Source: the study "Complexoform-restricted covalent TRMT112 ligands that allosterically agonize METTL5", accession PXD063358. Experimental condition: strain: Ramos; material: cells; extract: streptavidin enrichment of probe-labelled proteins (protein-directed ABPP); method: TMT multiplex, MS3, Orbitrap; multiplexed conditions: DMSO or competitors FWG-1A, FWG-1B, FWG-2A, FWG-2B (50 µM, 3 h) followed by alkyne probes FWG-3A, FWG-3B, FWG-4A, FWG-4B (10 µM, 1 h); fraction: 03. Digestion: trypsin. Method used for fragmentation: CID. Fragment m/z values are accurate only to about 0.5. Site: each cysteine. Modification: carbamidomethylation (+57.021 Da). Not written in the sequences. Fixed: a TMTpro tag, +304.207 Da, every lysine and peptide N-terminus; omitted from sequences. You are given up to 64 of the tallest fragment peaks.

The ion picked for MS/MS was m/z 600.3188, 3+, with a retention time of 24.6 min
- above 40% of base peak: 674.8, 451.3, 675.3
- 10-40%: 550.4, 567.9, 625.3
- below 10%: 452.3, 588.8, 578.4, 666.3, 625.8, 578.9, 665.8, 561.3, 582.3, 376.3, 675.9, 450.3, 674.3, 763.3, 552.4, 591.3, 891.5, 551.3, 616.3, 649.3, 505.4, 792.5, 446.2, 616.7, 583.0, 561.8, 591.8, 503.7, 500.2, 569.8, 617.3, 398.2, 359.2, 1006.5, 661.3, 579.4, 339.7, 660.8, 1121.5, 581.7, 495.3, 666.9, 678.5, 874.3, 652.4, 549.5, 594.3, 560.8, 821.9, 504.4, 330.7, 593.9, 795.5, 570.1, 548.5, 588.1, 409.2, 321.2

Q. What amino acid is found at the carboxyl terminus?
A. Lysine, i.e. K.

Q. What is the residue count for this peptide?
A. 11 residues.

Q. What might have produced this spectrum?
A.
1) AEGSNQDDQVK - 99%

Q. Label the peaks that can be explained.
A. 376.3 b1, 451.3 y1, 452.3 y1 isotope, 503.7 b7++, 505.4 b2, 550.4 y2, 551.3 y2 isotope, 561.3 b8++, 616.3 b9-H2O++, 625.3 b9++, 649.3 b4, 665.8 b10-H2O++, 674.8 b10++, 763.3 b5, 891.5 b6, 1006.5 b7, 1121.5 b8

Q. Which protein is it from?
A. GTPase IMAP family member 2 (GIMAP2, Q9UG22), residues 186 to 196.

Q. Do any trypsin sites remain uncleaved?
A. There are none.

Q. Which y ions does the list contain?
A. y1 and y2.